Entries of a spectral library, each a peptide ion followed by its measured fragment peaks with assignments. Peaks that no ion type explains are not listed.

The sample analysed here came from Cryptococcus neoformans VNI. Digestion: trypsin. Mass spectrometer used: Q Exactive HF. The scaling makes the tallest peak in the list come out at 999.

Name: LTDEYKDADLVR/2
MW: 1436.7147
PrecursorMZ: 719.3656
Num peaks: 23
72.081 196 imm V
84.081 125 imm K-NH3
86.097 718 imm L/I
136.076 199 imm Y
175.119 776 y1
187.144 359 a2
215.139 491 b2
245.077 185 int. DE
312.155 154 b3-H2O
330.165 268 b3
387.271 999 y3
459.207 467 b4
502.297 130 y4
545.780 185 y9-H2O^2
554.784 181 y9^2
573.335 397 y5
594.275 135 a5
612.298 630 y10^2
622.271 203 b5
662.821 370 y11^2
688.363 502 y6
710.362 291 precursor-H2O^2
816.456 189 y7
Reliability: 99%

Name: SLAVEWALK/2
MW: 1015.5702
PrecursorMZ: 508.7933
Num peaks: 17
72.081 192 imm V
84.081 84 imm K-NH3
86.097 915 imm L/I
102.055 48 imm E
129.102 165 y1-H2O
143.118 70 int. AV-CO
147.113 87 y1
157.133 157 int. LA-CO
171.113 40 int. AV
173.128 999 a2
185.128 100 int. LA
201.123 477 b2
272.160 117 b3
517.313 48 y4
646.355 77 y5
745.423 63 y6
816.460 158 y7
Reliability: 99%

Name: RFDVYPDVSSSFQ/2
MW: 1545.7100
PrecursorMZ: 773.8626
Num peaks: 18
60.045 64 imm S
70.066 329 imm P
72.081 310 imm V
84.045 80 imm Q-NH3
101.071 62 imm Q
120.081 522 imm F
130.050 167 y1-NH3
136.076 111 imm Y
147.076 999 y1
277.118 53 y2-NH3
294.145 468 y2
312.155 56 int. PDV
381.176 78 y3
419.203 46 b3
518.272 97 b4
537.233 47 y5-H2O
555.240 80 y5
681.333 273 b5
Reliability: 99%